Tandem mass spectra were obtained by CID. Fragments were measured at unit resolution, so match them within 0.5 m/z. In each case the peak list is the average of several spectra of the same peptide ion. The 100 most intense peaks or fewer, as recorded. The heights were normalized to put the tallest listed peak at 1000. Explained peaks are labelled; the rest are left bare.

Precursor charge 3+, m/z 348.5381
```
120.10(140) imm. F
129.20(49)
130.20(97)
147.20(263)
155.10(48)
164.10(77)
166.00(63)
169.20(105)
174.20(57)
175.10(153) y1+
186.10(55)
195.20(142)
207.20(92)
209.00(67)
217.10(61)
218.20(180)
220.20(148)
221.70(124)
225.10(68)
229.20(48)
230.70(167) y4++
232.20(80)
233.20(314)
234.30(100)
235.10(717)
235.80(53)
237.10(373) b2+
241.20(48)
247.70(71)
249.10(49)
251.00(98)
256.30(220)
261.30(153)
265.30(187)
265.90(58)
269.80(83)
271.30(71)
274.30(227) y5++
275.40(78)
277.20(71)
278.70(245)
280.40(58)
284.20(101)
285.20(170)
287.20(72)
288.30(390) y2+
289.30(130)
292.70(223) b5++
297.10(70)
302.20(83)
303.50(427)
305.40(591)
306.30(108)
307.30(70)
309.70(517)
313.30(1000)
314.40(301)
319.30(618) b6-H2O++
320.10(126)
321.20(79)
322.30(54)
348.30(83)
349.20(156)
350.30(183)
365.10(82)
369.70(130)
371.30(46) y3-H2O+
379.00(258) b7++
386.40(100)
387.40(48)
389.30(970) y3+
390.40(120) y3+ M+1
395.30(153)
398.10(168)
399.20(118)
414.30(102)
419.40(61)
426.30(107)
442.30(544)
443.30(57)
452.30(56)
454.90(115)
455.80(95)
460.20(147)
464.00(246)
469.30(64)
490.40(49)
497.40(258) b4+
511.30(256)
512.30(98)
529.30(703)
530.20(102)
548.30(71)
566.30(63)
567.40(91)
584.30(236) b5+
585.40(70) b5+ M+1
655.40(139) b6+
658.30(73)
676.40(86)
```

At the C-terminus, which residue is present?
Arginine, written R.

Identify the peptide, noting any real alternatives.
{"VHLFSATLR": "99%"}

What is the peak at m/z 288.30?
The signal at m/z 288.30 is annotated y2+: the last 2 residues (LR), charge 1+.

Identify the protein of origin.
Glutathione/L-cysteine transport system ATP-binding/permease protein CydC (cydC, P23886), residues 423 to 431.

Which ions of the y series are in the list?
y1, y2, y3, y4 and y5.